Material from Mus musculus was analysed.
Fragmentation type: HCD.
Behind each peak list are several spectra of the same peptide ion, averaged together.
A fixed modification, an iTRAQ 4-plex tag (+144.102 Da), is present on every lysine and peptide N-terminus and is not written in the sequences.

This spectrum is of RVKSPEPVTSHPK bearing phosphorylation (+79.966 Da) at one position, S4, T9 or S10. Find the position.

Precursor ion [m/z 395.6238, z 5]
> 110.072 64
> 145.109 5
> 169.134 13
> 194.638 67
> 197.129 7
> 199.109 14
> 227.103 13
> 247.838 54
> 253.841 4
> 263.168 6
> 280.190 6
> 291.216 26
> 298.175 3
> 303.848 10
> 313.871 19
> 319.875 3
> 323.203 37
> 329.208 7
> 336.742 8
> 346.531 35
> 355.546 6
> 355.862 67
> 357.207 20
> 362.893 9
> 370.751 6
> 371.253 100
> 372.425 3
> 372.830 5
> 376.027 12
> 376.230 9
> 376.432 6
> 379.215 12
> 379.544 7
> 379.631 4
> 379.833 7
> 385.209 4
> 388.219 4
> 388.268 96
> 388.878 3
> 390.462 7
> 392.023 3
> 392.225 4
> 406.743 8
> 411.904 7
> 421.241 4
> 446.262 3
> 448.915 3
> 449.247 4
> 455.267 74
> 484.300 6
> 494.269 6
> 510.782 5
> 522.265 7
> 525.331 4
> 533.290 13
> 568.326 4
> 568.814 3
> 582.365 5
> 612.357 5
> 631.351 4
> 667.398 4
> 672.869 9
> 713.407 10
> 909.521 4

A modification at S4 accounts for b6+++ at 355.862, y5++ at 357.207 and y7++ at 455.267, whereas one at T9 does not. Compatible with b6+++ at 355.862, y5++ at 357.207 and y7++ at 455.267: S4. Not compatible: S10. The modification sits at S4, so the peptide is RVKS[Phospho]PEPVTSHPK.

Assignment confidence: 99%
Labelled peaks: {"110.072": "imm(H)", "145.109": "cleaved tag", "169.134": "int PV-CO", "194.638": "y2++", "197.129": "int PV", "199.109": "int PE-CO", "227.103": "int PE", "263.168": "y3++", "291.216": "y1+", "298.175": "y4-NH3++", "303.848": "y7+++", "336.742": "b3++", "355.862": "b6+++", "357.207": "y5++", "376.027": "parent-H3PO4^5", "376.230": "parent-H3PO4^5 iso1", "376.432": "parent-H3PO4^5 iso2", "379.215": "y9+++", "379.544": "y9+++ iso1", "385.209": "int PVTS", "388.219": "b7+++", "388.268": "y2+", "392.023": "parent-H2O^5", "392.225": "parent-NH3^5", "406.743": "y6++", "421.241": "b8+++", "446.262": "y7-H2O++", "455.267": "y7++", "484.300": "b6-H3PO4++", "510.782": "y8-H2O++", "522.265": "int PVTSH", "525.331": "y3+", "533.290": "b6++", "568.326": "y9++", "582.365": "b8-H3PO4++", "612.357": "y4+", "631.351": "b8++", "672.869": "b9-H2O++", "713.407": "y5+", "909.521": "y7+"}